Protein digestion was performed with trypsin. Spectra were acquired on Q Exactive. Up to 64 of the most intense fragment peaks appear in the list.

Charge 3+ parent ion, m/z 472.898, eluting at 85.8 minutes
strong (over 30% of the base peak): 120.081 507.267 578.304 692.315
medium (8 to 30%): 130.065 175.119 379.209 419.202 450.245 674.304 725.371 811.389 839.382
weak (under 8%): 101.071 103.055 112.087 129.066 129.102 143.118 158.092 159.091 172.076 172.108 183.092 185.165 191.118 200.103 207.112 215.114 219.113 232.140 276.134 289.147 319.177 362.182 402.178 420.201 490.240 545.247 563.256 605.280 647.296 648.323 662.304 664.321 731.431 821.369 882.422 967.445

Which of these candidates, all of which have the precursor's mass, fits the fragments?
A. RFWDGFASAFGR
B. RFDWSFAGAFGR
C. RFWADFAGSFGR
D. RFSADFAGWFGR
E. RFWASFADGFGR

Candidate B, RFDWSFAGAFGR. How many b and y ions does each candidate match? 7 for A, 12 for B, 3 for C, 3 for D and 5 for E.

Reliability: 99%
Assignments: 120.081 is immonium F, 507.267 is y_5, 578.304 is y_6, 692.315 is b_5, 674.304 is b_5-18, 839.382 is b_6, 419.202 is b_3, 379.209 is y_3, 811.389 is a_6, 450.245 is y_4, 725.371 is y_7, 175.119 is y_1, 664.321 is a_5, 232.140 is y_2, 605.280 is b_4, 362.182 is y_3-17, 191.118 is int(FA-28), 129.066 is int(AG), 215.114 is y_2-17, 158.092 is y_1-17, 159.091 is immonium W, 101.071 is int(AG-28), 219.113 is int(FA), 967.445 is b_8, 112.087 is immonium R-17, 490.240 is y_5-17, 276.134 is int(FAG), 200.103 is int(AGA), 402.178 is b_3-17, 821.369 is b_6-18